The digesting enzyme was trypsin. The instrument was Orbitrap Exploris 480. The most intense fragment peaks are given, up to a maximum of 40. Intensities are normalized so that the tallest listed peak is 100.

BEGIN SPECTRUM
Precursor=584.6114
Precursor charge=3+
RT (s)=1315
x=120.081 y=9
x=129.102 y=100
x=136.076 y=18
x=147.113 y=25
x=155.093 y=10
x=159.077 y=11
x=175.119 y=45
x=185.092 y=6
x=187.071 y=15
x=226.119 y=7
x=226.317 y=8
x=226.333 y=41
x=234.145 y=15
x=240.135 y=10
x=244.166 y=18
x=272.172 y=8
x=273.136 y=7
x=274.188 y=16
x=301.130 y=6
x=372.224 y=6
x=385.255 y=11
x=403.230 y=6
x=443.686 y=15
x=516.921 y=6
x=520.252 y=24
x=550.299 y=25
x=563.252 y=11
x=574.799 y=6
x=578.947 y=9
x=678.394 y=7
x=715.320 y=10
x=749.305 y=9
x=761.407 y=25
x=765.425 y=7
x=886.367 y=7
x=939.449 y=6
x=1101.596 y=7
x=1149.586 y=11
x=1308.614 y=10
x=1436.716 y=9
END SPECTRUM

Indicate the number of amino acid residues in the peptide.
Its length is 15 residues.

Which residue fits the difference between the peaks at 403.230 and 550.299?
The match is phenylalanine (F): gap 147.069, residue mass 147.068.

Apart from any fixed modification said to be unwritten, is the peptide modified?
None.

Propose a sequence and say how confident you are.
1) GEEKGENENSKFEVR [secure]

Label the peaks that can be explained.
immonium F at 120.081, a2 at 159.077, y1 at 175.119, b2 at 187.071, y2 at 274.188, y3 at 403.230, y4 at 550.299, y5 at 678.394, y6 at 765.425, y11 at 1308.614, y12 at 1436.716